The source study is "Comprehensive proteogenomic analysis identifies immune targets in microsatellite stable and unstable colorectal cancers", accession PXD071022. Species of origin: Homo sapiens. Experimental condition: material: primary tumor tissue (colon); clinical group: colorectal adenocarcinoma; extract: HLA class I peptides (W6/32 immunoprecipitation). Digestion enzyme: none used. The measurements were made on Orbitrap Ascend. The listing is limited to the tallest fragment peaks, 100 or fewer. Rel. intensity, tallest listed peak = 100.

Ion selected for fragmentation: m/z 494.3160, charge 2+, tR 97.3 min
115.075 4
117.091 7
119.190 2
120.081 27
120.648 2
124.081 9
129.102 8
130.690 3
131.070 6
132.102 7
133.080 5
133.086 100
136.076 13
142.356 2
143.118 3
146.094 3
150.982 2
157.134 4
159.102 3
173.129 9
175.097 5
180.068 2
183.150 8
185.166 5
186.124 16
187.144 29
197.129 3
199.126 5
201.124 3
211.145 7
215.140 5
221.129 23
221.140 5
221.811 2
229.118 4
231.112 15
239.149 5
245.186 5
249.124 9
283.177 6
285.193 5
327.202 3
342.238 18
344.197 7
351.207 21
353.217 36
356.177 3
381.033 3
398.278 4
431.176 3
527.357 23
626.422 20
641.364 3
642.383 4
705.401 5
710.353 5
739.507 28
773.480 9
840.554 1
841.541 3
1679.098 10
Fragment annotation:
120.081  imm. F
132.102  y1
221.129  a2
231.112  b2-H2O
245.186  y2
249.124  b2
283.177  int GKP
285.193  int VGK
342.238  y3
344.197  b3-H2O
398.278  int LVGK
527.357  y5
626.422  y6
739.507  y7
840.554  y8
Call: FTLVGKPLL [0.99]
PTMs: none
Elemental formula: C49H82N10O11
Calculated mass: 986.6165 Da
Mass error: +1.0 ppm
Matched intensity: 33%
Bonds covered: 7 of 8
Source protein: Integrin alpha-X (ITGAX, P20702)
Residues: 736-744
Precursor neutral mass: 986.617 Da